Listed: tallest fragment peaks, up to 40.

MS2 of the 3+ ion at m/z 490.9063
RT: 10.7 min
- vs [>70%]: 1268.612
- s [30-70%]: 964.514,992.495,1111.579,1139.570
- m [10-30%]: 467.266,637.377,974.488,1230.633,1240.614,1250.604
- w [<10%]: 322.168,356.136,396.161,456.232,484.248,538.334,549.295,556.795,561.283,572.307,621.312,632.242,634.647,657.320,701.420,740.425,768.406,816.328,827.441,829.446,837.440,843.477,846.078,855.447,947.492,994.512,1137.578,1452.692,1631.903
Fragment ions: 467.266 -> b4, 637.377 -> b6, 768.406 -> b7, 855.447 -> b8, 992.495 -> b9, 1139.570 -> b10, 1268.612 -> b11, 816.328 -> y7-H2O, 837.440 -> b8-H2O, 974.488 -> b9-H2O, 561.283 -> b10-H2O++, 1250.604 -> b11-H2O, 964.514 -> a9, 1111.579 -> a10, 1240.614 -> a11, 356.136 -> int(MSH)
Call: [Gln->pyro-Glu]-QRAKVAMSHFEPS
Est. probability: 99%
Error: -7.8 ppm
Bond coverage: 7 of 12
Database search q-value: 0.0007
Source protein: Aconitate hydratase, mitochondrial (Aco2, Q99KI0)
Position in protein: 28-40
Order not shown by the fragments: Q1-K4, V5-A6, P12-S13

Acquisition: Origin (species): Mus musculus. Note that the peptides were measured with no protease digestion. Note that the instrument was timsTOF Pro.